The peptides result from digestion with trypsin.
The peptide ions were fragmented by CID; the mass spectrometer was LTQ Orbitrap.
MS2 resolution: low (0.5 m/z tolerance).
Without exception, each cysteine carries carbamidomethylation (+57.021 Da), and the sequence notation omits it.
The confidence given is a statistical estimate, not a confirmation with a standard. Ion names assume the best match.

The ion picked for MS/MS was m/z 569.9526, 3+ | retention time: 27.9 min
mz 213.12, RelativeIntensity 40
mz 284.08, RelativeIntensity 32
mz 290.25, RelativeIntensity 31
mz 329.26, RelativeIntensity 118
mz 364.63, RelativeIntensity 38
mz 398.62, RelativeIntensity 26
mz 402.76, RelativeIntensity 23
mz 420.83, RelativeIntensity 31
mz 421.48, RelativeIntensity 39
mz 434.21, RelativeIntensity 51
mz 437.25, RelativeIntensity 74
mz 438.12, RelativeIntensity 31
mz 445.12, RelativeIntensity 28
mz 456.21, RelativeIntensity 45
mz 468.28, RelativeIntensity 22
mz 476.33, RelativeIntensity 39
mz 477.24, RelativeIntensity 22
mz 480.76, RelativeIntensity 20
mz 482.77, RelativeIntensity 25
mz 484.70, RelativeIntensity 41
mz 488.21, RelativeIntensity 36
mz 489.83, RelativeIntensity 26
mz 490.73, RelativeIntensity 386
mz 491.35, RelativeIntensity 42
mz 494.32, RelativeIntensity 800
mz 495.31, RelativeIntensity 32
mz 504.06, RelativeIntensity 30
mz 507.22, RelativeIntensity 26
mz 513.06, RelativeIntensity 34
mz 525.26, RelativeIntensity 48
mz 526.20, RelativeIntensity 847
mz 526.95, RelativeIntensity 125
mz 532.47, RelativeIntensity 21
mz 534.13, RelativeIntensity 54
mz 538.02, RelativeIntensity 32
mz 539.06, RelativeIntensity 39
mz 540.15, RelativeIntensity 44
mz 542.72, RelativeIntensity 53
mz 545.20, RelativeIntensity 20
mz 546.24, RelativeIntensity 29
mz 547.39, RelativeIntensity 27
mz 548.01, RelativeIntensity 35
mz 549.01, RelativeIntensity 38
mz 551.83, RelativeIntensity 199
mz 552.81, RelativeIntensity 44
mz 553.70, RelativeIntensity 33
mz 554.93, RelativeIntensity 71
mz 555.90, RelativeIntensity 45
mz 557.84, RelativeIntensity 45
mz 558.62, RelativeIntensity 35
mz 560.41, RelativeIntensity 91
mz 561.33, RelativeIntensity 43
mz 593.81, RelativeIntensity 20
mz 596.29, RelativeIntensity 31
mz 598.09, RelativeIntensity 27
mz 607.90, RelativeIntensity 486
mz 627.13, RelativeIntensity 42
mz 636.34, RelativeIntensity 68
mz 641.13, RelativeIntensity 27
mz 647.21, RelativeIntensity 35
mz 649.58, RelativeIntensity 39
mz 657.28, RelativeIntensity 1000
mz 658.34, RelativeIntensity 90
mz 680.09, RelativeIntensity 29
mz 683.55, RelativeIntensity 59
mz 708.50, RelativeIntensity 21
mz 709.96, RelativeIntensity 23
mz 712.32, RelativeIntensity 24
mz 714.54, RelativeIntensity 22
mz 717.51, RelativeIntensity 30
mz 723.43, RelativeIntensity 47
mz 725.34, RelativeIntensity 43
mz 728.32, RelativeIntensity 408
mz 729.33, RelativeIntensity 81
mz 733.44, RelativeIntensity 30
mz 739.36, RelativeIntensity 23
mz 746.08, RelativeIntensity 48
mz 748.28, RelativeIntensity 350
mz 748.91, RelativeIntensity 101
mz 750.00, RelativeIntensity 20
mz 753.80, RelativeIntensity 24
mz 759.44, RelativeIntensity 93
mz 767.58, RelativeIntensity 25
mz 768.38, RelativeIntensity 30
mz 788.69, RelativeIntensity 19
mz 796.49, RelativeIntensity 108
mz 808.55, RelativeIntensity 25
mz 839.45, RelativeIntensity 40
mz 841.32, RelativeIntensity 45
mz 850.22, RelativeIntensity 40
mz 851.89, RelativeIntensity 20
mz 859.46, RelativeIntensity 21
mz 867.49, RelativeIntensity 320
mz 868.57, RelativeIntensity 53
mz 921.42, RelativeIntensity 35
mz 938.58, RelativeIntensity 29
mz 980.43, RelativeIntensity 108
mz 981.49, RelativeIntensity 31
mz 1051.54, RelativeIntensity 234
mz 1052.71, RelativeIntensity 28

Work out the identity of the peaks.
290.25 (y2), 437.25 (y3), 494.32 (y4), 657.28 (y5), 329.26 (y5^2+), 728.32 (y6), 841.32 (y7), 748.28 (y14^2+), 213.12 (b2), 456.21 (b4), 725.34 (b7), 796.49 (b8), 867.49 (b9), 980.43 (b10), 490.73 (b10^2+), 1051.54 (b11), 526.20 (b11^2+), 607.90 (b12^2+), 495.31 (y4 M+1), 658.34 (y5 M+1), 729.33 (y6 M+1), 868.57 (b9 M+1), 981.49 (b10 M+1), 1052.71 (b11 M+1)

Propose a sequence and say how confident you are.
1. IVNEPTAAAIAYGM[+15.9949]DR	99%

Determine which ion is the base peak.
That peak, m/z 657.28, is y5: the last 5 residues (YGMDR), charge 1+.

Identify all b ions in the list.
b2, b4, b7, b8, b9, b10, b11 and b12.

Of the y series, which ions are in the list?
y2, y3, y4, y5, y6, y7 and y14.

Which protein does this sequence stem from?
Heat shock 70 kDa protein, putative (Tb07.29K4.620, Q57VR7), residues 171 to 186.